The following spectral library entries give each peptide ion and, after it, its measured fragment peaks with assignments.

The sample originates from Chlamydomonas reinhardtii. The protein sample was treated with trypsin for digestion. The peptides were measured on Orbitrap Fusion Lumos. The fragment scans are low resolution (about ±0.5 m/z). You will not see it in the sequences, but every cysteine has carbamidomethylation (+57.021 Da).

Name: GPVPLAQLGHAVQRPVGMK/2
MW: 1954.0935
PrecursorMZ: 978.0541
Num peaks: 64
155.08 50 b2
169.17 11
183.17 35
211.18 35
226.24 12 a3
236.16 14 b3-H2O
254.23 14 b3
282.24 37
299.26 15
323.17 9 a4
351.25 19 b4
410.28 39
436.35 12 a5
464.31 12 b5
495.35 14
507.31 18 a6
523.32 12
531.32 15 y5
561.79 9 y10^2 or b12-H2O^2
580.38 8
687.38 15 y6
689.44 11
717.44 12
746.44 20 y14^2
746.98 18
778.97 12
787.50 13
787.99 10
788.48 20
815.48 24 y7
843.03 15
843.52 12
843.95 10
851.50 70 y16^2
852.04 79
852.54 35
914.67 36 y8
915.56 10 y8 isotope
985.69 52 y9
986.64 22 y9 isotope
987.66 9
1051.59 20
1052.54 12
1122.75 37 y10
1123.68 23
1162.72 12 y11-NH3
1164.71 11
1179.70 100 y11
1180.72 75 y11 isotope
1181.56 13
1292.78 53 y12
1293.74 47 y12 isotope
1294.68 9
1403.81 9 y13-NH3
1420.85 34 y13
1421.78 21 y13 isotope
1491.89 25 y14
1492.94 25 y14 isotope
1493.94 13
1604.99 14 y15
1605.96 8 y15 isotope
1702.02 44 y16
1703.08 42 y16 isotope
1703.99 22
ID confidence: confident, 99%